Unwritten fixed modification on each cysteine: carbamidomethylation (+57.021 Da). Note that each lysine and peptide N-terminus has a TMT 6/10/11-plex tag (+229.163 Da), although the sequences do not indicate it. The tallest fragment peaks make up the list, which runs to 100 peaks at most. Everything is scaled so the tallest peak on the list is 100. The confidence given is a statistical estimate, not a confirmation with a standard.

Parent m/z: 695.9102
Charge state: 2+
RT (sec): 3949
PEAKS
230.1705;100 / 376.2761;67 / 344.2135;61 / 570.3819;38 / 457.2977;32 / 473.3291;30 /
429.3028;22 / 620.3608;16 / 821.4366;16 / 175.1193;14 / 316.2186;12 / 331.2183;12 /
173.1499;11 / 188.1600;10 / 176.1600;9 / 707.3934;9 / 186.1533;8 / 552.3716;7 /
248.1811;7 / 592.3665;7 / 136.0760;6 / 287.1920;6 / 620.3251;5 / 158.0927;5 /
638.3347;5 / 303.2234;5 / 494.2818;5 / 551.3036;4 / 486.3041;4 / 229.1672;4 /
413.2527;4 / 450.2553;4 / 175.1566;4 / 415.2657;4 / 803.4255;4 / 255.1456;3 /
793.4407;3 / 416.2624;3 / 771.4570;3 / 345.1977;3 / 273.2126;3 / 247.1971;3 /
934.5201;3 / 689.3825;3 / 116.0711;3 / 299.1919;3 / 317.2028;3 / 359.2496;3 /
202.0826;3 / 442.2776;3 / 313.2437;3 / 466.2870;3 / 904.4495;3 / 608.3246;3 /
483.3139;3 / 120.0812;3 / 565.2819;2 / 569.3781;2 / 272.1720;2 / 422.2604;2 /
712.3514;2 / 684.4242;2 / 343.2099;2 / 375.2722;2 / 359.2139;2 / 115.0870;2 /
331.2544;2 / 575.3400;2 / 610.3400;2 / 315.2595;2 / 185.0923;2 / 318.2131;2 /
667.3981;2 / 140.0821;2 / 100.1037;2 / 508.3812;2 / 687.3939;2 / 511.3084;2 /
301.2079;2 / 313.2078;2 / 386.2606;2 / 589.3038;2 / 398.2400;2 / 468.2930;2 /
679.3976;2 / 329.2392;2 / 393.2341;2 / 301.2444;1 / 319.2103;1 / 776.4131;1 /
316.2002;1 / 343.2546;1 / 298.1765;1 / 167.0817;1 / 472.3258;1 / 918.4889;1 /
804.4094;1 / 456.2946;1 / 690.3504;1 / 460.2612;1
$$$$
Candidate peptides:
1. NLYSNPPK 99%
Modified residues: only the fixed ones | Molecular formula: C58[13C]8H105N13[15N]2O17 | Mass error: +2.6 ppm | Bonds covered: 7 of 7 | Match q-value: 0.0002 | Protein match: Aspartate aminotransferase (AAT1, R1BPH5) | Position in protein: 290-297 | Observed mass: 1389.806 Da | Residues the ladder does not order: none
Identified fragments:
376.28 → y1
473.33 → y2
570.38 → y3
684.42 → y4
771.46 → y5
934.52 → y6
344.21 → b1
457.30 → b2
620.36 → b3
707.39 → b4
821.44 → b5
918.49 → b6
359.25 → y1-NH3
552.37 → y3-H2O
667.40 → y4-NH3
689.38 → b4-H2O
803.43 → b5-H2O
804.41 → b5-NH3
316.22 → a1
429.30 → a2
592.37 → a3
679.40 → a4
793.44 → a5
687.39 → prec-NH3++
202.08 → internal SN
136.08 → imm(Y)
230.17 → tag ion

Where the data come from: This one is from Emiliania huxleyi. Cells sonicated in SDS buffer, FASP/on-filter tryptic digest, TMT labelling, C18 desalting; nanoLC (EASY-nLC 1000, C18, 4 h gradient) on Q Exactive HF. The proteins had been digested by trypsin. Instrument and fragmentation method: Q Exactive HF, HCD.